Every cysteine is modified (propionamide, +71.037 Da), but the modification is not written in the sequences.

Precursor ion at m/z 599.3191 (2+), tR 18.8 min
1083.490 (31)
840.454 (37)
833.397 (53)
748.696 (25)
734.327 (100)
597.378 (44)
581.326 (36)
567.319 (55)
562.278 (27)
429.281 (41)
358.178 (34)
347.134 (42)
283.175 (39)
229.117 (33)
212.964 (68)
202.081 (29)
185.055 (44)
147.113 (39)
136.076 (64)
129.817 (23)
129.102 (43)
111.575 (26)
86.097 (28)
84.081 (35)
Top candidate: M(ox)PINEPAPGKK
Conf.: 0.90
Formula: C52H88N14O16S
Protein: 4-hydroxyphenylpyruvate dioxygenase (HPD, Q5EA20)
Residues: 238-248
Precursor neutral mass: 1196.624 Da
Residues the ladder does not order: M1-I3, N4-E5, P6-A7, P8-K10
Fragment annotation: imm K-17 = 84.081, imm L/I = 86.097, y1-18 = 129.102, y1 = 147.113, internal PGK = 283.175, b3 = 358.178, y4 = 429.281, parent-64^2 = 567.319, y6 = 597.378, y8 = 840.454

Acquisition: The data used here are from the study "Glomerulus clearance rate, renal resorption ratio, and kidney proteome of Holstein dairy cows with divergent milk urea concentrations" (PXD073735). The sample was taken from Bos taurus. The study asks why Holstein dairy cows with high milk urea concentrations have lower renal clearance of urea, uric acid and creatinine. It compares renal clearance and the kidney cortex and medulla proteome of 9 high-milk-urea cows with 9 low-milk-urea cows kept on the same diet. The sample: strain: German Holstein; material: kidney cortex and medulla; medium: total mixed ration, 15% crude protein. Digest: trypsin. MS/MS acquired on Q Exactive HF.